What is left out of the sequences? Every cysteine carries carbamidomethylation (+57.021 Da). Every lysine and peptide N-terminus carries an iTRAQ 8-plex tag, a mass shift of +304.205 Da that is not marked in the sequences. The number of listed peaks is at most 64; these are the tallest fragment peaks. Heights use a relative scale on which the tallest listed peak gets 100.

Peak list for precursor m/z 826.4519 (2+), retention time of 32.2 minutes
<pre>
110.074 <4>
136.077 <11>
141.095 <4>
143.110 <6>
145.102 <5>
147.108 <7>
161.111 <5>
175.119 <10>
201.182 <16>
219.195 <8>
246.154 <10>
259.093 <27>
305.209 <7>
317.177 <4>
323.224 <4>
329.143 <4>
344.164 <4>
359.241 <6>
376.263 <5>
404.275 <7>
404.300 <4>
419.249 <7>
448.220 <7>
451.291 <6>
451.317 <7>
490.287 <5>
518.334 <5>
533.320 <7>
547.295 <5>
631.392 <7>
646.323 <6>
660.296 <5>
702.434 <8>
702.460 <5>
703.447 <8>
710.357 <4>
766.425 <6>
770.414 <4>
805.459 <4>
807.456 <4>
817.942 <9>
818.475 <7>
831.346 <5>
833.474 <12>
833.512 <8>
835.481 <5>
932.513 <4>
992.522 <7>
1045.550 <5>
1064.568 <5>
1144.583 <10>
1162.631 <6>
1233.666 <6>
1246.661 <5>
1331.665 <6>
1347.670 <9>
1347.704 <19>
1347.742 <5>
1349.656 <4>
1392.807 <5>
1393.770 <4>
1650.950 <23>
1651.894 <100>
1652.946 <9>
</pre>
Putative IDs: {"NAGIQNLYDAIR": "90%"}
Mods: only the fixed ones | Precursor error: -6.3 ppm | Observed mass: 1650.889 Da | Order taken from the database: G3-I4, Q5-D9, A10-I11
Fragment assignments: 175.12 -> y1 +R | 359.24 -> y3 +AI | 992.52 -> y8 | 1162.63 -> y10 +GI | 1233.67 -> y11 +A | 419.25 -> b1 +N | 490.29 -> b2 +A | 1347.67 -> b10-NH3 | 817.94 -> precursor-NH3++ | 136.08 -> imm Y

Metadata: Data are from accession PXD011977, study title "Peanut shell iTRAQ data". Taxonomy: Arachis hypogaea. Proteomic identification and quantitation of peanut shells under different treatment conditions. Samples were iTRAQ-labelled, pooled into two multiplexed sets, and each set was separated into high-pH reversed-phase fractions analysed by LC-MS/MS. Recorded for this sample: run type: fraction series; material: shell; extract: high-pH reversed-phase peptide fraction; itraq channels: mixed treatment conditions. Protease used: trypsin. For these measurements the instrument was TripleTOF 5600.